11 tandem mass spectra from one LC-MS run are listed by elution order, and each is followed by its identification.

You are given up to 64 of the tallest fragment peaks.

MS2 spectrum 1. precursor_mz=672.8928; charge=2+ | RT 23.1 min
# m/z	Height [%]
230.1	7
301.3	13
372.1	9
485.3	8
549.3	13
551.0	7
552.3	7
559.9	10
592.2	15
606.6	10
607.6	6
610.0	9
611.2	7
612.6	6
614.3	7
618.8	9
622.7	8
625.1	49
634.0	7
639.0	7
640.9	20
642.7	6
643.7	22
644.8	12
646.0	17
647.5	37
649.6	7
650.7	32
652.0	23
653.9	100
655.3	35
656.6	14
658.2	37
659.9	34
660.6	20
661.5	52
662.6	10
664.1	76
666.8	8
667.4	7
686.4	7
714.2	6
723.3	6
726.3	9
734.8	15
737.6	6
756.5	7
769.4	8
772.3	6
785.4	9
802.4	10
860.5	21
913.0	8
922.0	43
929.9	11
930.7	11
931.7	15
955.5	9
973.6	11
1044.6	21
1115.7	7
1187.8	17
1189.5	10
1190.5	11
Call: [+229.1629]-AALTQAK[+42.0106]SQR
How sure: 0.90
Interpreted peaks: y(7) = 860.5, y(8) = 973.6, y(9) = 1044.6, b(1) = 301.3, b(3) = 485.3, b(6) = 785.4, y(5)-NH3 = 614.3, a(5) = 686.4, b(2) or y(3)-H2O = 372.1, b(7) or y(8)-H2O = 955.5, parent-H2O++ = 664.1

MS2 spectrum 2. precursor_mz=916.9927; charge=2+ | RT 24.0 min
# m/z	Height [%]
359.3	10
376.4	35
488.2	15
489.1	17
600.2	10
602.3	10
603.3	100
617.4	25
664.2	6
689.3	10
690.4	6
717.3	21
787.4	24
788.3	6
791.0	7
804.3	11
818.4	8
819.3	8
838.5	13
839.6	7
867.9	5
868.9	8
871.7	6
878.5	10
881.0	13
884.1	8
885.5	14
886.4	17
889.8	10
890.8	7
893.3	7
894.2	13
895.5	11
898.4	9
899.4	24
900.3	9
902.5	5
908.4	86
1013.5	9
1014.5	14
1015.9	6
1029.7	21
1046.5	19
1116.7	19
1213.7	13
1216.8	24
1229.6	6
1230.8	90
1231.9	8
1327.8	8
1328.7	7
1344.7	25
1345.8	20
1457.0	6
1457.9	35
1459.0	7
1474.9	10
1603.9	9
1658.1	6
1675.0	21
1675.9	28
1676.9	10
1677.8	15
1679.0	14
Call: [+229.1629]-EEDNSNQK[+42.0106]QLK[+229.1629]
How sure: 0.99
Interpreted peaks: y(1) = 376.4, y(3) = 617.4, y(6) = 1029.7, y(7) = 1116.7, y(8) = 1230.8, y(10) = 1474.9, b(1) = 359.3, b(2) = 488.2, b(3) = 603.3, b(4) = 717.3, b(5) = 804.3, b(7) = 1046.5, b(8) = 1216.8, b(9) = 1344.7, b(10) = 1457.9, y(8)-NH3 = 1213.7, y(10)-H2O = 1457.0, a(4) = 689.3, y(4) or b(5)-NH3 = 787.4, y(9)-H2O or b(9)-NH3 = 1327.8, parent-H2O++ = 908.4, y(8) iso1 = 1231.9, b(10) iso1 = 1459.0

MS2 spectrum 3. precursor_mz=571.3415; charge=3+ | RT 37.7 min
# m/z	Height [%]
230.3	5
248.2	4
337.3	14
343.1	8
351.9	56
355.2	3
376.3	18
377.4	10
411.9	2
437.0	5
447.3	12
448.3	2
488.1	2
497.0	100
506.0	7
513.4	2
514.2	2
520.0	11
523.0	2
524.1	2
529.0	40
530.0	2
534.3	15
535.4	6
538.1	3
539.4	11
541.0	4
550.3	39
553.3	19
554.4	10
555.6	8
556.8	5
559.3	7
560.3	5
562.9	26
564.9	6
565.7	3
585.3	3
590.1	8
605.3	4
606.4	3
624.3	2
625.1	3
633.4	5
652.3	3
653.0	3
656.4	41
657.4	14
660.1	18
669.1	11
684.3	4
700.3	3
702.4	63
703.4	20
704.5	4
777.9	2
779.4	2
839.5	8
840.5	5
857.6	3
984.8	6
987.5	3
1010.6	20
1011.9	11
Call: [+229.1629]-VAGGAAPSK[+42.0106]PASAK[+229.1629]
How sure: 0.99
Interpreted peaks: y(1) = 376.3, y(2) = 447.3, y(3) = 534.3, y(4) = 605.3, y(5) = 702.4, y(5)++ = 351.9, y(8)++ = 529.0, b(5) = 585.3, b(6) = 656.4, b(9) = 1010.6, b(12)++ = 633.4, b(13)++ = 669.1, y(8)-H2O++ = 520.0, b(9)-H2O++ = 497.0, b(13)-H2O++ = 660.1, y(2) iso1 = 448.3, y(3) iso1 = 535.4, b(6) iso1 = 657.4, y(5) iso1 = 703.4

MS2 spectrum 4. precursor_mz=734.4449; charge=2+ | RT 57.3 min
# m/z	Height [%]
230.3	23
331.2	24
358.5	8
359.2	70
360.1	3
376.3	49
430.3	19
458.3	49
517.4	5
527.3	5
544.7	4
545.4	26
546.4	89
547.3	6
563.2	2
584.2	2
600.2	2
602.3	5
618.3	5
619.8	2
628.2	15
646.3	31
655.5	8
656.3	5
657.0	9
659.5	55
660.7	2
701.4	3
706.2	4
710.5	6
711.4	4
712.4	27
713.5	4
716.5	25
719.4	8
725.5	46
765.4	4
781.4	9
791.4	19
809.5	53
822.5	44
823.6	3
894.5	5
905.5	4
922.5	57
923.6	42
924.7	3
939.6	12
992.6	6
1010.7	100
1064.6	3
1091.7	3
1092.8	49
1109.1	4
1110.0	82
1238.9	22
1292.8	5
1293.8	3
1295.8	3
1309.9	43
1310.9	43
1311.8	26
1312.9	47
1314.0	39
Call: [+229.1629]-EVSTYIK[+42.0106]K[+229.1629]
How sure: 0.99
Interpreted peaks: y(1) = 376.3, y(2) = 546.4, y(3) = 659.5, y(4) = 822.5, y(5) = 923.6, y(6) = 1010.7, b(1) = 359.2, b(2) = 458.3, b(3) = 545.4, b(4) = 646.3, b(5) = 809.5, b(6) = 922.5, b(7) = 1092.8, y(6)-H2O = 992.6, y(7)-H2O = 1091.7, b(3)-H2O = 527.3, b(4)-H2O = 628.2, b(5)-H2O = 791.4, a(1) = 331.2, a(2) = 430.3, a(3) = 517.4, a(4) = 618.3, a(5) = 781.4, a(6) = 894.5, a(7) = 1064.6, parent-H2O++ = 725.5, b(1) iso1 = 360.1, y(2) iso1 = 547.3, y(4) iso1 = 823.6, y(5) iso1 = 924.7

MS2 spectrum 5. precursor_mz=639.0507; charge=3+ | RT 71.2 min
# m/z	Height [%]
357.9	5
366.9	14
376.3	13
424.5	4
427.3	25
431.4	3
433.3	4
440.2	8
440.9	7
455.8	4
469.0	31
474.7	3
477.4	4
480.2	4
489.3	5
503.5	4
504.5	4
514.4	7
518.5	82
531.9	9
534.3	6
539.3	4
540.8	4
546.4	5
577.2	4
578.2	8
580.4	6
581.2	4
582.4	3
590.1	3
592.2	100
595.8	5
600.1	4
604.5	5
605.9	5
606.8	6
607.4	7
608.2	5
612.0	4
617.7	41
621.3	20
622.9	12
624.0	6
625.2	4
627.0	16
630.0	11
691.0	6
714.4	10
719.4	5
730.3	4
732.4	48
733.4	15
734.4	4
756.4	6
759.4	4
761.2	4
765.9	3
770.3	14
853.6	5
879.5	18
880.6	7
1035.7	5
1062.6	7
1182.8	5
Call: [+229.1629]-LHPEELGGPPLK[+42.0106]K[+229.1629]
How sure: 0.85
Other possibilities: other [0.15]
Interpreted peaks: y(1) = 376.3, y(2) = 546.4, y(4) = 756.4, y(5) = 853.6, y(5)++ = 427.3, y(6)++ = 455.8, b(2) = 480.2, b(3) = 577.2, b(7)++ = 503.5, b(8) = 1062.6, b(8)++ = 531.9, b(9)++ = 580.4, b(12)++ = 770.3

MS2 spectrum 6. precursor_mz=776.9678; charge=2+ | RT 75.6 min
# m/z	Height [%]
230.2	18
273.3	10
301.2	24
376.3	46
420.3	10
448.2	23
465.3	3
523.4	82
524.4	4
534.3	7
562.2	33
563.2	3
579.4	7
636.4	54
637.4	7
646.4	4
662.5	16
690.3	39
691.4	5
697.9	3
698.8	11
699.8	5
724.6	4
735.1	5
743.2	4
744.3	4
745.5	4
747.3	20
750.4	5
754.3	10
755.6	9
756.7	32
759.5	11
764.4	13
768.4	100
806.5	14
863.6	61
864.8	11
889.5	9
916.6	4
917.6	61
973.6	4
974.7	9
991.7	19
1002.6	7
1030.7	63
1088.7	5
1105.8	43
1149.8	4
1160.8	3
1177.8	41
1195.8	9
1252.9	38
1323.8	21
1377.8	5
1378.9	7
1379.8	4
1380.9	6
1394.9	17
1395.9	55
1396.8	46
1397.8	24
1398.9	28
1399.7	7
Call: [+229.1629]-AFNQGK[+42.0106]IFK[+229.1629]
How sure: 0.99
Interpreted peaks: y(1) = 376.3, y(2) = 523.4, y(3) = 636.4, y(4) = 806.5, y(5) = 863.6, y(6) = 991.7, y(7) = 1105.8, y(8) = 1252.9, b(1) = 301.2, b(2) = 448.2, b(3) = 562.2, b(4) = 690.3, b(5) = 747.3, b(6) = 917.6, b(7) = 1030.7, b(8) = 1177.8, y(6)-H2O = 973.6, y(6)-NH3 = 974.7, y(7)-NH3 = 1088.7, b(8)-NH3 = 1160.8, a(1) = 273.3, a(2) = 420.3, a(3) = 534.3, a(4) = 662.5, a(6) = 889.5, a(7) = 1002.6, a(8) = 1149.8, parent-H2O++ = 768.4, y(2) iso1 = 524.4, b(3) iso1 = 563.2, y(3) iso1 = 637.4, b(4) iso1 = 691.4

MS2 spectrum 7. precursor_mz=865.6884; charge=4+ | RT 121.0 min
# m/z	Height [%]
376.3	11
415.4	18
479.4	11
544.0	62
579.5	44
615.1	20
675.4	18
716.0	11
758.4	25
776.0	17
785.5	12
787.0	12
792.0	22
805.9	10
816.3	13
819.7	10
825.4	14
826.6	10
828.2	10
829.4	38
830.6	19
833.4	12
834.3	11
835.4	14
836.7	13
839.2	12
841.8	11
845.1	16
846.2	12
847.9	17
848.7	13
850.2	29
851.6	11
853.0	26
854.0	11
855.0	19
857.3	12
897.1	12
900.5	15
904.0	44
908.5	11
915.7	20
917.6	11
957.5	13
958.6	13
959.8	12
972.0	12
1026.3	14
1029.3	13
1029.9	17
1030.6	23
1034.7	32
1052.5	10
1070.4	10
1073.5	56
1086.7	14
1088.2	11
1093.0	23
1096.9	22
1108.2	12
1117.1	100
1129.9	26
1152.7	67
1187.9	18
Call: [+229.1629]-WVNEAQEAASSDNIM[+15.9949]VQYHALGLLYHVR
How sure: 0.90
Interpreted peaks: y(7) = 857.3, y(16)++ = 972.0, y(17)++ = 1029.9, y(18)++ = 1073.5, y(21)++ = 1187.9, b(4) = 758.4, b(5) = 829.4, b(6) = 957.5, b(7)++ = 544.0, b(8)++ = 579.5, b(5) iso1 = 830.6

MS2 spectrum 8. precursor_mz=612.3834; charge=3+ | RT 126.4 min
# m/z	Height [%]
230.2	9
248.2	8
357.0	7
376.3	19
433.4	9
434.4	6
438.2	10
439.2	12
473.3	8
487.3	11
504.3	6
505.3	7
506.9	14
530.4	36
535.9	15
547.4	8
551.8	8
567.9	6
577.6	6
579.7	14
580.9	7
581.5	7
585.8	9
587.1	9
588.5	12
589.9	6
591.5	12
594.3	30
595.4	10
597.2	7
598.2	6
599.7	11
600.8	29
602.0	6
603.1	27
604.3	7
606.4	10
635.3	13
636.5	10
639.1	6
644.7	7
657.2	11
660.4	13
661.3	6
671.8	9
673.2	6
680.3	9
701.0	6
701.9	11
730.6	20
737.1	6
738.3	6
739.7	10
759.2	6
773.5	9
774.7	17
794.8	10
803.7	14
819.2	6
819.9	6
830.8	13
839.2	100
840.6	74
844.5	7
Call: [+229.1629]-GFLLLASLRQMK[+229.1629]
How sure: 0.99
Interpreted peaks: y(1) = 376.3, y(3) = 635.3, y(8)++ = 588.5, b(3) = 547.4, b(4) = 660.4, b(5) = 773.5, b(6) = 844.5, b(9)++ = 600.8, b(11)++ = 730.6, parent-H2O+++ = 606.4, b(4) iso1 = 661.3

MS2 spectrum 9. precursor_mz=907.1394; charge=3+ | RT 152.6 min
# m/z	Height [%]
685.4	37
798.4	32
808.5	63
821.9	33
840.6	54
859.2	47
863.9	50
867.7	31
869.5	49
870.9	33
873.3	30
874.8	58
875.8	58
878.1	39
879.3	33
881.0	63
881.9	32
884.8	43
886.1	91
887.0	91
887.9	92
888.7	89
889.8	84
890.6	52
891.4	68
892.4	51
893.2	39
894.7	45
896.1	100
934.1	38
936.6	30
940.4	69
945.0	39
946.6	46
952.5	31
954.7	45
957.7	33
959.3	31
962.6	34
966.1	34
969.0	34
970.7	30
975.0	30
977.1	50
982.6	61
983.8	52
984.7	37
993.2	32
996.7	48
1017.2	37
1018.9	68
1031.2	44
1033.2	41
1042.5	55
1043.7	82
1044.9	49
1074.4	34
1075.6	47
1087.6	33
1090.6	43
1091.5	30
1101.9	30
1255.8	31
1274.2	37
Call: [+229.1629]-QVLDLEDLVFTQGSHFMANK[+42.0106]R
How sure: 0.90
Interpreted peaks: y(6) = 808.5, y(18)++ = 1075.6, b(4) = 685.4, b(5) = 798.4, b(7) = 1042.5

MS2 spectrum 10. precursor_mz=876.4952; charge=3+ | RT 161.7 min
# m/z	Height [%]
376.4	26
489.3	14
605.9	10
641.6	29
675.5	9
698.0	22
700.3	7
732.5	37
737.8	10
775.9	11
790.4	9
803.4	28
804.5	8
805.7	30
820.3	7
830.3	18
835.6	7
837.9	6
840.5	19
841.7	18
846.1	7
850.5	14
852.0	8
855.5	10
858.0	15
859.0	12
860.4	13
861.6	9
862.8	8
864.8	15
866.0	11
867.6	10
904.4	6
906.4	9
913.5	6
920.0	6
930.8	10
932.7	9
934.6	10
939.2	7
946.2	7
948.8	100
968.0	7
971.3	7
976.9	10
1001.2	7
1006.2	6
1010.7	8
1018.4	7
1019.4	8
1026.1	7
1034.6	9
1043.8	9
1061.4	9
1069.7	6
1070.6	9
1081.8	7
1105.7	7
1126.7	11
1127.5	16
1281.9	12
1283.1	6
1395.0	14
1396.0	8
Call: [+229.1629]-IIEYSVYLAIQSSQAGGELK[+229.1629]
How sure: 0.99
Interpreted peaks: y(1) = 376.4, y(2) = 489.3, y(4) = 675.5, y(5) = 732.5, y(6) = 803.4, y(9) = 1105.7, b(5) = 835.6, b(6) = 934.6, b(9) = 1281.9, b(9)++ = 641.6, b(10) = 1395.0, b(10)++ = 698.0, b(12)++ = 805.7, b(15)++ = 948.8, b(19)++ = 1126.7, b(18)-H2O++ = 1061.4, a(7) = 1069.7, y(6) iso1 = 804.5, b(9) iso1 = 1283.1, b(10) iso1 = 1396.0

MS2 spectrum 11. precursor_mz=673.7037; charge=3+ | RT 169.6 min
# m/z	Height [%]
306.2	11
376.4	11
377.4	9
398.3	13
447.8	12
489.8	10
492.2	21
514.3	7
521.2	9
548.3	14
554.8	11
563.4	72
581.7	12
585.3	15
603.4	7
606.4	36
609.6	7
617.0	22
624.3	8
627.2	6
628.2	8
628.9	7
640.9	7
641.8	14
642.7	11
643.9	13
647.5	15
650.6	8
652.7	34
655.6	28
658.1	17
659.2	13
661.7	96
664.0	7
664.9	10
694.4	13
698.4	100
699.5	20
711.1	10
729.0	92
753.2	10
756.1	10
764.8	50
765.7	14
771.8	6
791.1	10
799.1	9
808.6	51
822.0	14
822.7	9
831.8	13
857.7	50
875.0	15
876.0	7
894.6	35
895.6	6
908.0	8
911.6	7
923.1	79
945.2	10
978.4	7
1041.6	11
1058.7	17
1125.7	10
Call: [+229.1629]-EILIPVFK[+42.0106]NMADAMR
How sure: 0.99
Interpreted peaks: y(2) = 306.2, y(4) = 492.2, y(6) = 694.4, y(8) = 978.4, y(8)++ = 489.8, y(11)++ = 661.7, b(3) = 585.3, b(4) = 698.4, b(6) = 894.6, b(7) = 1041.6, b(8)++ = 606.4, b(10)++ = 729.0, b(11)++ = 764.8, b(13)++ = 857.7, b(14)++ = 923.1, y(9)++ or y(5) = 563.4, b(12)++ or y(14)-H2O++ = 822.0, b(4) iso1 = 699.5, b(6) iso1 = 895.6

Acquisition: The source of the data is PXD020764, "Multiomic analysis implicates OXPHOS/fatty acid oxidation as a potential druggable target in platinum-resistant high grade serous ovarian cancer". Species: Homo sapiens. Sample conditions: material: cells; health: high grade serous ovarian cancer; extract: acetyl-lysine peptide enrichment (acetylome); multiplexed conditions: cell line pairs (platinum-sensitive and resistant), carboplatin 8 h, 24 h or vehicle, plus bridge channel. Digest: trypsin. Note that the data were acquired on Orbitrap Fusion with CID fragmentation. Fragment m/z values are accurate only to about 0.5.